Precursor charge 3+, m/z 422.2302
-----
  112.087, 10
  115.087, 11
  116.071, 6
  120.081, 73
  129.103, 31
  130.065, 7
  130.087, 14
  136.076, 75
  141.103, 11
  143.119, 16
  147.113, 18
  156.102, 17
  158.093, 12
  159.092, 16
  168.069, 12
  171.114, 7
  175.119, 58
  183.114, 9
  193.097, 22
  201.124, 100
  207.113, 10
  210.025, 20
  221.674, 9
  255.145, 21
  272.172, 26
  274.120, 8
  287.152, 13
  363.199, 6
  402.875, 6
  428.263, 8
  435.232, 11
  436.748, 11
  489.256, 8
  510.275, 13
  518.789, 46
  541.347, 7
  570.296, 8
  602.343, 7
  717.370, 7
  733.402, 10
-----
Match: DIFRANIYPR - 99%
Monoisotopic mass: 1263.6724 Da
Matched intensity: 60%
Protein: Eosinophil peroxidase (EPX, P11678)
Position in protein: 687-696
Organism: Homo sapiens
Precursor neutral mass: 1263.669 Da
Identified fragments: 175.12 [y1], 272.17 [y2], 435.23 [y3], 733.40 [y6], 518.79 [y8(2+)], 717.37 [b6], 158.09 [y1-NH3], 255.15 [y2-NH3], 510.28 [y8-NH3(2+)], 201.12 [a2], 489.26 [internal-FRAN], 112.09 [R-NH3 immonium], 120.08 [F immonium], 136.08 [Y immonium]

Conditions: Organism of origin: Homo sapiens. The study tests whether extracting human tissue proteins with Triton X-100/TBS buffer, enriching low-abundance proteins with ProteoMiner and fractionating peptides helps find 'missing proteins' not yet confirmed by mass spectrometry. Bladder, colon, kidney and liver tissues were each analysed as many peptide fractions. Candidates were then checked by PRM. Sample details: material: colon tissue; method: LC-MS/MS, Q Exactive HF. The proteins underwent trypsin digestion. Fragmentation used: HCD.